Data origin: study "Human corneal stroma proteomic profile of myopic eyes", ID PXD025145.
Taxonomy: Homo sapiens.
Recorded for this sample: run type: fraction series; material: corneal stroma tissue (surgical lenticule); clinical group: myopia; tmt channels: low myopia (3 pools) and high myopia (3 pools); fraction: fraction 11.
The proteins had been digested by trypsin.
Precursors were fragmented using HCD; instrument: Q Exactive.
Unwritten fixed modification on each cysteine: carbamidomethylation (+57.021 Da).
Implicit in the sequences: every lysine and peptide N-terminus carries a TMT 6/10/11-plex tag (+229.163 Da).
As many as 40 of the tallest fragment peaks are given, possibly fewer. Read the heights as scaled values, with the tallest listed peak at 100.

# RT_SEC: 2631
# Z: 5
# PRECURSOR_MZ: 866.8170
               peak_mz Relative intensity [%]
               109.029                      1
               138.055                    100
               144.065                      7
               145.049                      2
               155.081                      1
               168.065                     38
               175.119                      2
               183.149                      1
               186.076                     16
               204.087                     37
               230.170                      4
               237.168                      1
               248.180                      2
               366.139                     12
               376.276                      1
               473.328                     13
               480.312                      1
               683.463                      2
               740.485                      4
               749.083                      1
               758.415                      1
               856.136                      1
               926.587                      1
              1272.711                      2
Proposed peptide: unassigned